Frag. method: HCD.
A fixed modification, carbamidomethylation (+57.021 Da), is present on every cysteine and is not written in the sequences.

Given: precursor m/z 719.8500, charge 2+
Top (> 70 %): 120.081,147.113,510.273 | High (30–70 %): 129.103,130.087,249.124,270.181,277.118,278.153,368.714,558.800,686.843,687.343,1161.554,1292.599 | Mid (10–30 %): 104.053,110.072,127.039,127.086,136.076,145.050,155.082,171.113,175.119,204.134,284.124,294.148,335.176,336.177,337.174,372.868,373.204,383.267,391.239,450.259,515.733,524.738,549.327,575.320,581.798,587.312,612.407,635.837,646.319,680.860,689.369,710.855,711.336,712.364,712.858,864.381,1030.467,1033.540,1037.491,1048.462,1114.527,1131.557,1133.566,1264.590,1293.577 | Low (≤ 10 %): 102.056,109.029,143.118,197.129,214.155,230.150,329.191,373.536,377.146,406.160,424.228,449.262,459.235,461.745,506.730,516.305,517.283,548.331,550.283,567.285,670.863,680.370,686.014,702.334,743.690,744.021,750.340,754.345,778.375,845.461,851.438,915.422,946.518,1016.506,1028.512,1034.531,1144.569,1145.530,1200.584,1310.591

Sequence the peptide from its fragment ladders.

The precursor is at m/z 719.8500, its charge is 2+, and its neutral mass is 1437.685 Da.

y-ion series, C-terminus onward, starting at 19.018 (water plus a proton):
y1 147.113: +128.095 = K
y2 278.153: +131.040 = M
y3 391.239: +113.086 = L/I
y5 575.320: +184.081 = a gap that could be P + S
y6 689.369: +114.049 = N
y7 845.461: +156.092 = R
y8 946.518: +101.057 = T
y9 1033.540: +87.022 = S
The gap from the last y ion to the whole peptide (MH+) is 405.15, which corresponds to unidentified residues

Here is the b series, read from the N-terminus and starting from a proton (1.007):
b2 277.118: +276.111 = a gap that could be E + F
b3 406.160: +129.042 = E
b? 750.340: +344.180 = unidentified residues
b? 864.381: +114.041 = N
b? 1048.462: +184.081 = a gap that could be P + S
b? 1161.554: +113.092 = L/I
b? 1292.599: +131.045 = M
Last b ion to whole peptide (MH+, less water): 128.08 = K

These singly charged ions give only part of the sequence: (276.111 Da)ESTRN(184.081 Da)LMK. Read L as L or I.

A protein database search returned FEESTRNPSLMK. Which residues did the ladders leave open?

276.111: FE, 276.111 by calculation
184.081: PS, 184.085 by calculation
Whole peptide: calculated 1437.692 Da, measured 1437.685.

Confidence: very strong
Fragment ions:
ion	m/z
E immonium	102.056
M immonium	104.053
F immonium	120.081
y1-H2O	129.103
y1-NH3	130.087
y1	147.113
a2	249.124
b2	277.118
y2	278.153
y6-H2O^2	336.177
y3	391.239
b3	406.160
b9-H2O^2	515.733
y9^2	517.283
b9^2	524.738
y5	575.320
y10^2	581.798
y11^2	646.319
y6	689.369
parent-H2O^2	710.855
parent-NH3^2	711.336
b6	750.340
y7	845.461
b7	864.381
y8	946.518
y9-NH3	1016.506
b9-H2O	1030.467
y9	1033.540
b9	1048.462
a10	1133.566
y10-H2O	1144.569
b10	1161.554
a11	1264.590
b11	1292.599